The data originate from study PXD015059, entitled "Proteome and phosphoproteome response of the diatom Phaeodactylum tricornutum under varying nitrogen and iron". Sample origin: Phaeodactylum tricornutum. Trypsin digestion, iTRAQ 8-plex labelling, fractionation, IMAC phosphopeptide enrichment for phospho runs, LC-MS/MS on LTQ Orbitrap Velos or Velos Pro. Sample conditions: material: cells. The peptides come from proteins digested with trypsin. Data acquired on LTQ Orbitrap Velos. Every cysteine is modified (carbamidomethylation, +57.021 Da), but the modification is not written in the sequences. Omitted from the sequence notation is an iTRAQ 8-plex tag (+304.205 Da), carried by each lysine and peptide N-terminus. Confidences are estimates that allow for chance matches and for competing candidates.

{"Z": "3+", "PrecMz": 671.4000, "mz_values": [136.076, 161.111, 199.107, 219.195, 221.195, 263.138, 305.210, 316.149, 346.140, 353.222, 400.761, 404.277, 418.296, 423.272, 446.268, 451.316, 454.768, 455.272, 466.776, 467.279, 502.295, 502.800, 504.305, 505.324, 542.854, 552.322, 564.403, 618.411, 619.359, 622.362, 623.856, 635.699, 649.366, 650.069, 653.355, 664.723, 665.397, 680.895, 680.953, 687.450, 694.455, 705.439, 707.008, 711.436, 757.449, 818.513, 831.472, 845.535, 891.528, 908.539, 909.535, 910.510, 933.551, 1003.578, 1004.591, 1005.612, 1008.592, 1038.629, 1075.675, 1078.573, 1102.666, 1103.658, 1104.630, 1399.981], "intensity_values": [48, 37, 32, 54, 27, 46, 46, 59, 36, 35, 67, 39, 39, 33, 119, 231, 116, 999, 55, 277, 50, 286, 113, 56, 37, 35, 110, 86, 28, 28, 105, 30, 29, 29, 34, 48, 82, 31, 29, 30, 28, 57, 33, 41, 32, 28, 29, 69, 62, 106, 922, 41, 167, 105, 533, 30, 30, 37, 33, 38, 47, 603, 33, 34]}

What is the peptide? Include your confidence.
TVLSLN[Deamidated]AVPTM[Oxidation]LK (confidence 98%)

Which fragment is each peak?
451.316 -> y1; 564.403 -> y2; 711.436 -> y3; 909.535 -> y5; 455.272 -> y5++; 1008.592 -> y6; 505.324 -> b2; 618.411 -> b3; 705.439 -> b4; 933.551 -> b6; 1004.591 -> b7; 1103.658 -> b8; 845.535 -> y5-CH4SO; 891.528 -> y5-H2O; 423.272 -> y5-CH4SO++; 446.268 -> y5-H2O++; 650.069 -> p-CH4SO+++; 665.397 -> p-H2O+++; 199.107 -> int. PT; 316.149 -> int. SLN[Deamidated]; 346.140 -> int. PTM[Oxidation]; 305.210 -> intact tag

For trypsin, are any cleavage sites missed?
None.

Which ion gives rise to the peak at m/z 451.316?
The peak at m/z 451.316 belongs to y1, i.e. the last residue (K), charge 1+.